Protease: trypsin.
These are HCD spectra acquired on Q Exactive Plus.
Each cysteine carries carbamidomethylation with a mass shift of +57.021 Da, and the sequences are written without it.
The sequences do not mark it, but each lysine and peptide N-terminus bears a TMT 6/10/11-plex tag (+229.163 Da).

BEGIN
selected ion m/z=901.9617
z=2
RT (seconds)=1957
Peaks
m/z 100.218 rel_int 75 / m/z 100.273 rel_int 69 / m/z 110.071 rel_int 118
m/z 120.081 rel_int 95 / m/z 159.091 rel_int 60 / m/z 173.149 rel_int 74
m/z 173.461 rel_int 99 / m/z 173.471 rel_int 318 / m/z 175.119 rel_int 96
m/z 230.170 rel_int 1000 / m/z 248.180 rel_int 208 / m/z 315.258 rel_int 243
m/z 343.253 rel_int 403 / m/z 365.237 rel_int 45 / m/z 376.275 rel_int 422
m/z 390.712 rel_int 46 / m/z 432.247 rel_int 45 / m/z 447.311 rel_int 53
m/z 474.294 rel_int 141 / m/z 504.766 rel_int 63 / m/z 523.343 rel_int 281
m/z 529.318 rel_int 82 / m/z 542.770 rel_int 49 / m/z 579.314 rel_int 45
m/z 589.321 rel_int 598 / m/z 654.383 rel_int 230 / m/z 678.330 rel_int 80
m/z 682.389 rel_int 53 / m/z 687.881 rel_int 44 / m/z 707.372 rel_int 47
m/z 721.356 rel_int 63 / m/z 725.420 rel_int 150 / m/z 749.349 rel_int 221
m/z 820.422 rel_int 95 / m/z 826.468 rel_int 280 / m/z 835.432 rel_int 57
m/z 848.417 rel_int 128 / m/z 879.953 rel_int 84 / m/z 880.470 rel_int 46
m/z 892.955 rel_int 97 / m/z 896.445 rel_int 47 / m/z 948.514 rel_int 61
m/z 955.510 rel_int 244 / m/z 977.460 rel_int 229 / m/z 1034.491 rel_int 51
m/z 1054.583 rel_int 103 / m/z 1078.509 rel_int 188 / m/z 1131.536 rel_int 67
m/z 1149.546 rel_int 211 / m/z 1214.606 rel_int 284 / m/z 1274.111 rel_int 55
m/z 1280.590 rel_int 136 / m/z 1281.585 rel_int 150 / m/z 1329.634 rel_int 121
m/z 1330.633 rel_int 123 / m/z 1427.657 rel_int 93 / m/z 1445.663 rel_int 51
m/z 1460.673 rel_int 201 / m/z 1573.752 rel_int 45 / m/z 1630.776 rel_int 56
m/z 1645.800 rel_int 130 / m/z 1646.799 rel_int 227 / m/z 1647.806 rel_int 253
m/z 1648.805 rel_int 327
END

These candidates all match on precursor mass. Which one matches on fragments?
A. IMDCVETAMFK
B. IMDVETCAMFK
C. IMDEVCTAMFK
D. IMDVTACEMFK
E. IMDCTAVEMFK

A

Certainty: very strong, 99%
Peaks accounted for: 120.08 is immonium F, 230.17 is cleaved tag, 315.26 is a1, 343.25 is b1, 376.28 is y1, 474.29 is b2, 523.34 is y2, 589.32 is b3, 654.38 is y3, 721.36 is a4, 725.42 is y4, 749.35 is b4, 820.42 is a5, 826.47 is y5, 848.42 is b5, 892.96 is parent-H2O++, 955.51 is y6, 977.46 is b6, 1054.58 is y7, 1078.51 is b7, 1131.54 is b8-H2O, 1149.55 is b8, 1214.61 is y8, 1280.59 is b9, 1281.59 is b9 13C, 1329.63 is y9, 1330.63 is y9 13C, 1427.66 is b10, 1460.67 is y10